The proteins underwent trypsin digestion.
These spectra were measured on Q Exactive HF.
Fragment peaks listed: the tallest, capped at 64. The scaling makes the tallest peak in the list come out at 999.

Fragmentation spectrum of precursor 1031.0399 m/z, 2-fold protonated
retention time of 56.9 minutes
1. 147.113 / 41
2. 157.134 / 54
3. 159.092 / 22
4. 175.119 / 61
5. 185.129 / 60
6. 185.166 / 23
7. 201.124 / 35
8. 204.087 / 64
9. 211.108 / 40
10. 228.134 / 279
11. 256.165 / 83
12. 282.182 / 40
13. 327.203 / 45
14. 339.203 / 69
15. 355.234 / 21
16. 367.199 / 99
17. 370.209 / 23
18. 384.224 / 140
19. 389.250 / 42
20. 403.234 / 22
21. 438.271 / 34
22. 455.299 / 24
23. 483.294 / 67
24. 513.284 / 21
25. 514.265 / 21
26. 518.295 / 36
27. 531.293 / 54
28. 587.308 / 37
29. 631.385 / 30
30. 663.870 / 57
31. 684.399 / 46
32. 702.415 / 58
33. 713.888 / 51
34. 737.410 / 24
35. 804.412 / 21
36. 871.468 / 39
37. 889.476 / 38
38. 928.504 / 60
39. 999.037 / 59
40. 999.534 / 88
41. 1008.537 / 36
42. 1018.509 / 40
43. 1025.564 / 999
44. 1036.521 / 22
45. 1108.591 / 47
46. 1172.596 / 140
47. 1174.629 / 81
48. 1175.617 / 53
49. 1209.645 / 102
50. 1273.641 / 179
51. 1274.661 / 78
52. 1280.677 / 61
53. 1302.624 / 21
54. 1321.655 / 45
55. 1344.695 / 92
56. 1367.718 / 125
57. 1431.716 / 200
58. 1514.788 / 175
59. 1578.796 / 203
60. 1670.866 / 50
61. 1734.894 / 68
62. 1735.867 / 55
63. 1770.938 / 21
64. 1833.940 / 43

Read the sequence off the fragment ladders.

The precursor m/z of 1031.0399 at charge 2+ translates to a neutral mass of 2060.065 Da.

Reading from the C-terminal end, the y series starts at water plus a proton (19.018):
y1 175.119: +156.101 = R
y3 389.250: +214.131 = a gap that fits L/I + T (order open)
y4 518.295: +129.045 = E
y5 631.385: +113.090 = L/I
y6 702.415: +71.030 = A
y8 928.504: +226.089 = a gap that fits E + P (order open)
y9 1025.564: +97.060 = P
y10 1172.596: +147.032 = M(+15.99)
y11 1273.641: +101.045 = T
y12 1344.695: +71.054 = A
y13 1431.716: +87.021 = S
y14 1578.796: +147.080 = F
y 1833.940: +255.144 = a gap of unknown composition
Beyond the last y ion, up to the whole peptide (MH+): 227.13 = a gap that fits A + R, or L/I + N, or Q + V (order open)

b fragments, read from the N-terminus, starting with one proton (1.007):
b2 228.134: +227.127 = a gap that fits A + R, or L/I + N, or Q + V (order open)
b3 327.203: +99.069 = V
b4 384.224: +57.021 = G
b5 483.294: +99.070 = V
b 889.476: +406.182 = a gap of unknown composition
b 1036.521: +147.045 = M(+15.99)

Result: <gap 227.127>VGVFSATM[+15.9949]P<gap 226.089>ALE<gap 214.131>R, incomplete where a mass is shown. I and L are not distinguished.

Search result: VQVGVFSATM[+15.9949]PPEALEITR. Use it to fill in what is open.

The gap of 227.127 is VQ, calculated 227.127.
The gap of 226.089 is PE, calculated 226.095.
The gap of 214.131 is IT, calculated 214.132.
Peptide mass: 2060.061 Da (calculated).

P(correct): 99%
Explained peaks: 175.119 = y1, 389.250 = y3, 518.295 = y4, 631.385 = y5, 702.415 = y6, 928.504 = y8, 1025.564 = y9, 513.284 = y9(2+), 1172.596 = y10, 1273.641 = y11, 1344.695 = y12, 1431.716 = y13, 1578.796 = y14, 1833.940 = y17, 228.134 = b2, 327.203 = b3, 384.224 = b4, 483.294 = b5, 889.476 = b9, 1036.521 = b10, 684.399 = y6-18, 1008.537 = y9-17, 1209.645 = y11-64, 1280.677 = y12-64, 1367.718 = y13-64, 1514.788 = y14-64, 1670.866 = y16-64, 211.108 = b2-17, 367.199 = b4-17, 871.468 = b9-18, 1018.509 = b10-18, 455.299 = a5, 999.037 = parent-64(2+), 157.134 = internal AL-28, 185.129 = internal AL, 256.165 = internal VGV, 403.234 = internal VGVF, 999.534 = parent-64(2+)+i